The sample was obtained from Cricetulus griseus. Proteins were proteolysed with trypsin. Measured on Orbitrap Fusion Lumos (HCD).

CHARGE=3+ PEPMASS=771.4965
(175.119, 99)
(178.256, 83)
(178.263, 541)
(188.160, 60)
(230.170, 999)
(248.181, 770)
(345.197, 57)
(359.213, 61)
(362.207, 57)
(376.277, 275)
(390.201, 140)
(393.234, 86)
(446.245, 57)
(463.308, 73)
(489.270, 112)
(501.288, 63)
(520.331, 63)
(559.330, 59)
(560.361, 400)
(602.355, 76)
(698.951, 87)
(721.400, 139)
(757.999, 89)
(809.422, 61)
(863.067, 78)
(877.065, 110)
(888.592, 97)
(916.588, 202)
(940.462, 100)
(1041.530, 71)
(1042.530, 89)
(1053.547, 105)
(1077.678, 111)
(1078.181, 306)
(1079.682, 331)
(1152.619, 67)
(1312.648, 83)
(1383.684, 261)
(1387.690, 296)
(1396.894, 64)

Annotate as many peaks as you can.
cleaved tag 230.170, b1 359.213, y1 376.277, b2 446.245, y2 463.308, b3 559.330, y3 560.361, y9++ 698.951, b10++ 877.065, a4 888.592, b4 916.588, y9 1396.894

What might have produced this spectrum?
#1 (+229.16)-ESLK(+229.16)PATK(+229.16)PLPSK(+229.16), 0.99

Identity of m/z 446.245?
m/z: 446.245 | Ion: b2 | Description: the first 2 residues (ES), charge 1+

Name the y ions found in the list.
y1, y2, y3 and y9.

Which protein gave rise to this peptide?
Microtubule-associated protein 1B isoform X2 (Map1b, A0A9J7GQS9), residues 580 to 592 (shared; other genes: 1).